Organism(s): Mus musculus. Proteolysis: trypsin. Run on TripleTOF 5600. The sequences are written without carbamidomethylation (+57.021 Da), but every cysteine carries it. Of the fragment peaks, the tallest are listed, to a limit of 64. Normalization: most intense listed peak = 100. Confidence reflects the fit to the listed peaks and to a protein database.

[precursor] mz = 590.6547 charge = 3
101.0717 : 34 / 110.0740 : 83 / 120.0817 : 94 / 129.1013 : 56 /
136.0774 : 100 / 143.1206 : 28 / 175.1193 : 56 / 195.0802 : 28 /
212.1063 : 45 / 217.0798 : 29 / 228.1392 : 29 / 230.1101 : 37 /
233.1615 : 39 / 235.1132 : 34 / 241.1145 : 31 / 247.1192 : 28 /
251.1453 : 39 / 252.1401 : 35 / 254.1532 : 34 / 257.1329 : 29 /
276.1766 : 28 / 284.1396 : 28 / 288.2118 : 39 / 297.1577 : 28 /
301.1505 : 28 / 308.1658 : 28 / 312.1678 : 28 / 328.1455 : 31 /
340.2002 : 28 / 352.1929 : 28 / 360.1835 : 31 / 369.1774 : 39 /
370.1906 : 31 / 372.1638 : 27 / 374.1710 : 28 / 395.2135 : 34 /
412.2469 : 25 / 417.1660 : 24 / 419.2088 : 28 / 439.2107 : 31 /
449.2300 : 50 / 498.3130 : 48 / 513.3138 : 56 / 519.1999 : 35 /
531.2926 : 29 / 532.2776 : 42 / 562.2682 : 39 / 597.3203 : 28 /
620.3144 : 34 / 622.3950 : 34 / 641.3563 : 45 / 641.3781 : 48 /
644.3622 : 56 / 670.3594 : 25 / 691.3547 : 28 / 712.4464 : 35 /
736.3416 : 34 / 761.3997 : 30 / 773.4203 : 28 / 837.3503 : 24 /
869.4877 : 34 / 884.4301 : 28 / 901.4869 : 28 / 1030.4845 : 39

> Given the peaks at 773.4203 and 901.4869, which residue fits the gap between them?
Taking the difference yields 128.0666, in agreement with glutamine (Q), residue mass 128.0586.

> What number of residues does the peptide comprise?
14 amino acid residues.

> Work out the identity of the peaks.
y1 +R 175.1193; y4 +NEL 531.2926; y6 +EL 773.4203; y7 +Q 901.4869; b4 513.3138; b5 +Q 641.3781; b7 +VE 869.4877; y10-H2O++ 620.3144; imm Q 101.0717

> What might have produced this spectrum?
KRLDQVEQELNELR, very high

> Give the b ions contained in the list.
b4, b5 and b7.